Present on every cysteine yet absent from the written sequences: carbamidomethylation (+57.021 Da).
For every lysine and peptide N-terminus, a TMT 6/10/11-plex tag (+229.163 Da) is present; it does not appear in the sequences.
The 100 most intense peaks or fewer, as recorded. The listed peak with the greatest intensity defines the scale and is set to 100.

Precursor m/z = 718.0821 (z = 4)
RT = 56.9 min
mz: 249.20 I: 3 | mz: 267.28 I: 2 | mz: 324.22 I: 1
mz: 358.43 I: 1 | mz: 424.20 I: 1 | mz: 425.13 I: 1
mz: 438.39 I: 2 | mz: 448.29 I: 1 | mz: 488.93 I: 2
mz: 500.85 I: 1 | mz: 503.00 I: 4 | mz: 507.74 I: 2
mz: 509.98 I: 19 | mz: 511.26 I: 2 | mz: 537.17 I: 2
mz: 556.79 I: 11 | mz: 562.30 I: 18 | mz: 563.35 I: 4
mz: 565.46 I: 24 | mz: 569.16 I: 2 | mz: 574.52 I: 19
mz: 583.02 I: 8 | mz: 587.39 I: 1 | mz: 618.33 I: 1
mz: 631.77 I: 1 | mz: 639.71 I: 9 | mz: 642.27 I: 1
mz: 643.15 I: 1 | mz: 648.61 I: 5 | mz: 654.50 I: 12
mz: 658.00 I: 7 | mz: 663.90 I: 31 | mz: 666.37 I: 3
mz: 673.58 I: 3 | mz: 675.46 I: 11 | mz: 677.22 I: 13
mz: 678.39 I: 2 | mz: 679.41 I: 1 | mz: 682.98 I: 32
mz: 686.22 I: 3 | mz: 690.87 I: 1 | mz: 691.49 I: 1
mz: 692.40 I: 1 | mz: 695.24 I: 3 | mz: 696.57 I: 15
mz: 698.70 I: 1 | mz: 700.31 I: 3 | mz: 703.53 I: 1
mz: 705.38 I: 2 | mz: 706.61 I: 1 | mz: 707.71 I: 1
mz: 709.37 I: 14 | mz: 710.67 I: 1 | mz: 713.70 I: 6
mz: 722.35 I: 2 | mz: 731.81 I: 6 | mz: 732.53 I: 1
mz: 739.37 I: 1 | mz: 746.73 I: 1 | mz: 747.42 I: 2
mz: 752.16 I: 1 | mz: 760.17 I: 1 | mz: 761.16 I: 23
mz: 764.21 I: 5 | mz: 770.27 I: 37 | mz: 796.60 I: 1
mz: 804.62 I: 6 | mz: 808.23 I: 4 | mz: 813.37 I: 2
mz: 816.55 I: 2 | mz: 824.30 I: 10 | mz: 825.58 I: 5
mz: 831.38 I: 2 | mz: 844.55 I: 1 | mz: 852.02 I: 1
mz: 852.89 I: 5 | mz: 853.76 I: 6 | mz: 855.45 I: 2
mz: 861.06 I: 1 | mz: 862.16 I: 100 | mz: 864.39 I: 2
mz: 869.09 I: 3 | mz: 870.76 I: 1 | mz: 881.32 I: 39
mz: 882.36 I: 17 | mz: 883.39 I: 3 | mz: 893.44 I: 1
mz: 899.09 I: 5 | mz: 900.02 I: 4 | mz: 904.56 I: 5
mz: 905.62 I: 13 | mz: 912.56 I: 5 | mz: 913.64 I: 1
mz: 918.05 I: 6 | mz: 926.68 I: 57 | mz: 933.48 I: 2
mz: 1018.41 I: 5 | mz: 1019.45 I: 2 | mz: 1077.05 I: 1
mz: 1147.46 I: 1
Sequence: KAGCECLNESDEHGFDNCLR, 99%
PTMs: only the fixed ones | Mass error: -0.1 ppm | Matched intensity: 63% | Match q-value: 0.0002 | Source protein: Thioredoxin-like protein 1 (Txnl1, Q8CDN6) | Taxon: Mus musculus | Specificity: one end was not made by the enzyme | Order not shown by the fragments: K1-L7, S10-D11, N17-R20
Peak labels:
m/z 509.98: y8++
m/z 562.30: y4
m/z 563.35: y4 iso1
m/z 639.71: b7++
m/z 663.90: b13+++
m/z 675.46: y11++
m/z 677.22: y5
m/z 678.39: y5 iso1
m/z 682.98: b14+++
m/z 696.57: b8++
m/z 761.16: b9++
m/z 770.27: b16+++
m/z 824.30: y6
m/z 852.89: b11-H2O++
m/z 862.16: b11++
m/z 864.39: y7-NH3
m/z 881.32: y7
m/z 882.36: y7 iso1
m/z 926.68: b12++
m/z 1018.41: y8
m/z 1019.45: y8 iso1

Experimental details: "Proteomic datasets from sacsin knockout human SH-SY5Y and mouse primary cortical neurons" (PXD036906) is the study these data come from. This sample is of Mus musculus origin. The digestion used trypsin. Fragmentation by CID. Fragments were measured at unit resolution, so match them within 0.5 m/z.